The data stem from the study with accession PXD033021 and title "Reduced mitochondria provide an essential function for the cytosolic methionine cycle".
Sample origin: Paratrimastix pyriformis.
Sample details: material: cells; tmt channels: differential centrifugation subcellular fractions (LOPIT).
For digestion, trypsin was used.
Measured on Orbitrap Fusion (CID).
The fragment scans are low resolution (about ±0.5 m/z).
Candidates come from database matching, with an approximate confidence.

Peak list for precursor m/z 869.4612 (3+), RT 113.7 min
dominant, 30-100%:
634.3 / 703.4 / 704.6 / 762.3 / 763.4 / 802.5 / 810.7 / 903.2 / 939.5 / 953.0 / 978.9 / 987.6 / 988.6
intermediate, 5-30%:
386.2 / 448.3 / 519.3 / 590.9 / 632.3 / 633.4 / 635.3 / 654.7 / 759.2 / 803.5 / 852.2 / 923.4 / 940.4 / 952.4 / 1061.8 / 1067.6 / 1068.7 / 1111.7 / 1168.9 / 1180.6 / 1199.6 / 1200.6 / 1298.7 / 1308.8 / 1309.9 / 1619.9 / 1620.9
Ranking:
#1 [TMT6plex]-FAADQPQPDVGALQHVAFVNPR (confidence 0.99)
Mods: a TMT 6/10/11-plex tag on the N-terminus | Elemental formula: C115[13C]4H181N32[15N]O33 | Calculated monoisotopic mass: 2605.3604 Da | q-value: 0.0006 | Protein: Glycosyl hydrolase (PAPYR_11776, A0ABQ8U760) | Residues: 423-444
Fragment matches: {"386.2": "y3+", "448.3": "b2+", "519.3": "b3+", "590.9": "y10++", "632.3": "y5+", "633.4": "y5+ M+1", "634.3": "b4+", "635.3": "b4+ M+1", "654.7": "y12++", "703.4": "y6+", "704.6": "y13++", "762.3": "b5+ or y14++", "802.5": "y7+", "803.5": "y7+ M+1", "810.7": "y15++", "903.2": "b15++", "923.4": "y17++", "939.5": "y8+", "940.4": "y8+ M+1", "952.4": "b16++", "1061.8": "b18++", "1067.6": "y9+", "1068.7": "y9+ M+1", "1180.6": "y10+", "1199.6": "b9+", "1200.6": "b9+ M+1", "1298.7": "b10+", "1308.8": "y12+", "1309.9": "y12+ M+1", "1619.9": "y15+", "1620.9": "y15+ M+1"}